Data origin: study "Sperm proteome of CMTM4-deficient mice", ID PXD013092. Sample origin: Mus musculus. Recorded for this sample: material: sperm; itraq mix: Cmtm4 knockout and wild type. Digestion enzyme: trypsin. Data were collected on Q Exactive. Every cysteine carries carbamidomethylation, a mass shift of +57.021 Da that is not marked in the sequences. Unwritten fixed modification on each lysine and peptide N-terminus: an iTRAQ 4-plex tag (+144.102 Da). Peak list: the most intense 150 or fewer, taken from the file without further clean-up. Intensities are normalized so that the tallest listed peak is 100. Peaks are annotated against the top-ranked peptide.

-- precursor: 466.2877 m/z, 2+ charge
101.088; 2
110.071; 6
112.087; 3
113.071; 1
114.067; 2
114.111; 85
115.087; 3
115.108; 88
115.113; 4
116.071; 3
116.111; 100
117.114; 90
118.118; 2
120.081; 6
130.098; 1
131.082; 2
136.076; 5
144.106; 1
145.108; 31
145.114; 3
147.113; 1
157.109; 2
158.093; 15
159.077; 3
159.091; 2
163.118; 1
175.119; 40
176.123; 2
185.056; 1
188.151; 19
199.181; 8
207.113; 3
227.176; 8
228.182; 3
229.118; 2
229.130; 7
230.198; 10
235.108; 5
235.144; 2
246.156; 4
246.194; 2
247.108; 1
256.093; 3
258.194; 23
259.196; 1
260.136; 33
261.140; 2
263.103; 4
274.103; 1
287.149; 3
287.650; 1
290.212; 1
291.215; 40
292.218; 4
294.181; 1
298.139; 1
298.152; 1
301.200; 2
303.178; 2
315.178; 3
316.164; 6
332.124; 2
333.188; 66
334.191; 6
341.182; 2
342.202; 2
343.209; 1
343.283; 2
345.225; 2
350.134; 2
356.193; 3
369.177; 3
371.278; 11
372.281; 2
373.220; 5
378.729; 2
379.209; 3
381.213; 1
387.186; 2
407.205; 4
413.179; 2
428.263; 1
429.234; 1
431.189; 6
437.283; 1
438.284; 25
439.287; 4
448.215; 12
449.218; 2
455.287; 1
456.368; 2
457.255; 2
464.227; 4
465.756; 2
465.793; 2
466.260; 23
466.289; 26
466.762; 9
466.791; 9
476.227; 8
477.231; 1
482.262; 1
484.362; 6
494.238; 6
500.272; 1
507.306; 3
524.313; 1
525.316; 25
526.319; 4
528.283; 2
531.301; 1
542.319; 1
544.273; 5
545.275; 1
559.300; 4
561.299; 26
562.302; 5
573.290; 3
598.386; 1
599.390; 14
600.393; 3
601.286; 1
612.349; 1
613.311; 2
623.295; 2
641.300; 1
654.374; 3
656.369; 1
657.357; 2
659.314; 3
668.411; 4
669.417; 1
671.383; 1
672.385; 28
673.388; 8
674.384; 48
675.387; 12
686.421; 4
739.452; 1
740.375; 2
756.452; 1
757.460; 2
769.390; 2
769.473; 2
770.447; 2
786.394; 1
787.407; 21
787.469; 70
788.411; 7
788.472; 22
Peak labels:
175.119 → y(1) +R
246.156 → y(2) +A
333.188 → y(3) +S
448.215 → y(4) +D
561.299 → y(5) +L
674.384 → y(6) +I
258.194 → b(1) +L
371.278 → b(2) +I
484.362 → b(3) +L
599.390 → b(4) +D
686.421 → b(5) +S
757.460 → b(6) +A
157.109 → y(1)-H2O
158.093 → y(1)-NH3
229.130 → y(2)-NH3
315.178 → y(3)-H2O
316.164 → y(3)-NH3
431.189 → y(4)-NH3
544.273 → y(5)-NH3
656.369 → y(6)-H2O
657.357 → y(6)-NH3
668.411 → b(5)-H2O
739.452 → b(6)-H2O
230.198 → a(1)
343.283 → a(2)
456.368 → a(3)
466.289 → precursor²⁺
131.082 → int. SA-CO
159.077 → int. SA
199.181 → int. IL-CO
227.176 → int. IL
229.118 → int. LD
256.093 → int. DSA-H2O
274.103 → int. DSA
342.202 → int. ILD
387.186 → int. LDSA
429.234 → int. ILDS
112.087 → immonium R-NH3
145.108 → intact tag
114.111 → tag reporter
115.108 → tag reporter
115.113 → tag reporter
116.111 → tag reporter
117.114 → tag reporter
118.118 → tag reporter+i
176.123 → y(1)+i
228.182 → int. IL+i
259.196 → b(1)+i
334.191 → y(3)+i
343.209 → int. ILD+i
372.281 → b(2)+i
449.218 → y(4)+i
466.791 → precursor²⁺+i
545.275 → y(5)-NH3+i
562.302 → y(5)+i
600.393 → b(4)+i
669.417 → b(5)-H2O+i
675.387 → y(6)+i
First choice: LILDSAR, probability 99%
Modifications: only the fixed ones
Elemental formula: C38[13C]3H74N11[15N]O12
Calculated monoisotopic mass: 930.5620 Da
Mass error: -1.3 ppm
Intensity explained: 62%
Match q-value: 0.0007
Observed mass: 930.561 Da
Order not shown by the fragments: none